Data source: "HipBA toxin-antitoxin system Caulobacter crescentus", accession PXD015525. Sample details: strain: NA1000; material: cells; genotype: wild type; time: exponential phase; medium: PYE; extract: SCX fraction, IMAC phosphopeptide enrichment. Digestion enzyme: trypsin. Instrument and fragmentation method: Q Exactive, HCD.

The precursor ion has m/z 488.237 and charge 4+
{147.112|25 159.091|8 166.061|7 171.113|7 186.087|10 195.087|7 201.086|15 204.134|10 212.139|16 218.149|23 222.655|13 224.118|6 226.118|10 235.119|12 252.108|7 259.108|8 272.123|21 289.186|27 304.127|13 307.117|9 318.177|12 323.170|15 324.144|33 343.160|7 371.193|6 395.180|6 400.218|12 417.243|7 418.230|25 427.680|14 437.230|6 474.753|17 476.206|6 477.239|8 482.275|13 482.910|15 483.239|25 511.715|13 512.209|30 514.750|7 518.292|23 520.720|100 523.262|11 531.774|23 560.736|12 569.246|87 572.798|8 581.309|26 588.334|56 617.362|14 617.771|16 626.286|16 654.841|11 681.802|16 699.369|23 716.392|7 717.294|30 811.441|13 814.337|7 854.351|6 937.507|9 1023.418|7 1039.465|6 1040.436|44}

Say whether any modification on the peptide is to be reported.
Negative.

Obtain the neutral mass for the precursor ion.
Computed: 1948.919 Da. Method: (m/z − 1.00728) × 4.

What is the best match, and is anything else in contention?
WHAMRDQDPPQVAEAAK
Certainty: high, 99%
Next best: -

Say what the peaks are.
y1 (147.112) | y2 (218.149) | y3 (289.186) | y4 (418.230) | y6 (588.334) | y7 (716.392) | b2 (324.144) | b3 (395.180) | b8 (1040.436) | b8++ (520.720) | b9++ (569.246) | b10++ (617.771) | b11++ (681.802) | y4-H2O (400.218) | y7-NH3 (699.369) | b8-H2O++ (511.715) | b8-NH3++ (512.209) | b9-NH3++ (560.736) | internal VA (171.113) | internal AE (201.086) | internal PQ (226.118) | internal AEA (272.123) | internal PPQ (323.170) | internal AEAA (343.160) | internal VAEA (371.193) | imm(W) (159.091)